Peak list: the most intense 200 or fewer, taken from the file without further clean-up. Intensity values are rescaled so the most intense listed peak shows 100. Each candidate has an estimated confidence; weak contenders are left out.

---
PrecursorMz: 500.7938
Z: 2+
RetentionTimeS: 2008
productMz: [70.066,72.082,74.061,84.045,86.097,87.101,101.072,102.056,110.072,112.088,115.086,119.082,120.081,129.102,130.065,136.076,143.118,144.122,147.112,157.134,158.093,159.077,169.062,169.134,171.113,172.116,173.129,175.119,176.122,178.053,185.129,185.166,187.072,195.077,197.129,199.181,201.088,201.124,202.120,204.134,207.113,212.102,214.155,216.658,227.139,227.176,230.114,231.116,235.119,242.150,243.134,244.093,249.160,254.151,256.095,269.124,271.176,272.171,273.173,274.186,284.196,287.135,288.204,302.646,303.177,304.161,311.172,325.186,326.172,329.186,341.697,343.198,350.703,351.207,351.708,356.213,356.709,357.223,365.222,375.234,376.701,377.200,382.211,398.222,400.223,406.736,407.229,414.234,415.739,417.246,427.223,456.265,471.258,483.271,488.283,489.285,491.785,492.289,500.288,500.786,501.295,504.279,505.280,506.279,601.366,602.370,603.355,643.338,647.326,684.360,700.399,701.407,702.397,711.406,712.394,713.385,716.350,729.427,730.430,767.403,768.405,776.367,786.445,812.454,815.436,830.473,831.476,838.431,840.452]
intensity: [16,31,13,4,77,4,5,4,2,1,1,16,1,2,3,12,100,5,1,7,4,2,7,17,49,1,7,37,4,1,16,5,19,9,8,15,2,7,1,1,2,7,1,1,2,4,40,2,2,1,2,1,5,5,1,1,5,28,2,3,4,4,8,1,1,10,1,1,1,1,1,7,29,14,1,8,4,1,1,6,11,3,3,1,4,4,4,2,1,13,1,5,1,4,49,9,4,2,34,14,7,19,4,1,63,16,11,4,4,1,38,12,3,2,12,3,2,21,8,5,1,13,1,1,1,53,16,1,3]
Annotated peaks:
mz,ion
72.082,imm. V
74.061,imm. T
84.045,imm. E-18
86.097,imm. L/I
87.101,imm. L/I isotope
101.072,imm. Q
102.056,imm. E
112.088,imm. R-17
143.118,a(2)
144.122,a(2) isotope
157.134,int(LA-28)
158.093,y(1)-17
171.113,b(2)
172.116,b(2) isotope
173.129,int(VT-28)
175.119,y(1)
176.122,y(1) isotope
185.129,int(LA)
201.124,int(VT)
202.120,int(TQ-28)
212.102,int(TQ-18)
214.155,int(QL-28)
230.114,int(TQ)
231.116,int(TQ) isotope
242.150,int(QL)
243.134,int(LE)
254.151,b(3)-18
287.135,y(2)-17
304.161,y(2)
325.186,int(TQL-18)
343.198,int(TQL)
356.213,y(6)-18^2
382.211,b(4)-18
400.223,b(4)
406.736,y(7)-18^2
407.229,y(7)-17^2
414.234,int(TQLA)
415.739,y(7)^2
417.246,y(3)
456.265,y(8)-18^2
471.258,y(4)-17
488.283,y(4)
489.285,y(4) isotope
491.785,prec-18^2
492.289,prec-18^2 isotope
601.366,y(5)
602.370,y(5) isotope
712.394,y(6)-17
729.427,y(6)
730.430,y(6) isotope
830.473,y(7)
831.476,y(7) isotope
Sequence: AVTQLALER [0.99]
Mods: none
Chemical formula: C43H77N13O14
Monoisotopic mass: 999.5713 Da
Precursor error: +1.8 ppm
Share of listed intensity explained: 61%
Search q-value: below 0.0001
Protein: Cytidylate kinase (cmk, Q0RNI6)
Protein positions: 61-69
Precursor neutral mass: 999.573 Da

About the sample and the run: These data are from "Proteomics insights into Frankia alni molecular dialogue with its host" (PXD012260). The sample material stems from Frankia alni ACN14a. Recorded for this sample: strain: ACN14a. Proteins were proteolysed with trypsin. Acquired on Q Exactive.